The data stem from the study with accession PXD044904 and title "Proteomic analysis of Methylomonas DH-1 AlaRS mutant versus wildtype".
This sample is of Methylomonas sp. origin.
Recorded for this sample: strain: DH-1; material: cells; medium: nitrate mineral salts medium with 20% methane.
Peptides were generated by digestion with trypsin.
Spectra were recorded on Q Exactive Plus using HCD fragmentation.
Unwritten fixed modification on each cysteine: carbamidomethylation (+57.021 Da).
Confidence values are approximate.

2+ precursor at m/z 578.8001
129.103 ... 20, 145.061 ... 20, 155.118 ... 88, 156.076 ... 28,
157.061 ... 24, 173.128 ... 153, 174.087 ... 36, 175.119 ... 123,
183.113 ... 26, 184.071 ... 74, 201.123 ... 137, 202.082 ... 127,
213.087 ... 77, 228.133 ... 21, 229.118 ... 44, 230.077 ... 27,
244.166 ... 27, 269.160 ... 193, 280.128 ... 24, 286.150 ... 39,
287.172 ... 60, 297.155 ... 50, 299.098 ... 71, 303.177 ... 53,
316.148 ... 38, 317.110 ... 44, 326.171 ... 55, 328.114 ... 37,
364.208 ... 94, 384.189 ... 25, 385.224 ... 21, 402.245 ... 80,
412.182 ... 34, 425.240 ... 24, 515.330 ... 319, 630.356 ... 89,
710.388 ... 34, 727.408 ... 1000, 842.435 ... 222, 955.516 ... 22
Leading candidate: GGSIDPDIVQR
P(correct): 0.99
Could also be: none found
PTMs: none; Theoretical neutral mass: 1155.5884 Da; Explained intensity: 82%; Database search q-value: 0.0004; Neutral mass: 1155.586 Da; Stretches of unproven order: G1-S3
Fragment annotation: int GS 145.061, int SI-CO 173.128, a3 174.087, y1 175.119, int SI-H2O 183.113, b3-H2O 184.071, int SI 201.123, b3 202.082, int DP 213.087, int VQ 228.133, int ID 229.118, y2-NH3 286.150, b4-H2O 297.155, y2 303.177, int SID 316.148, int IDP 326.171, int DPD 328.114, y6^2+ 364.208, y3 402.245, b5-H2O 412.182, int PDIV 425.240, y4 515.330, y5 630.356, y6-NH3 710.388, y6 727.408, y7 842.435, y8 955.516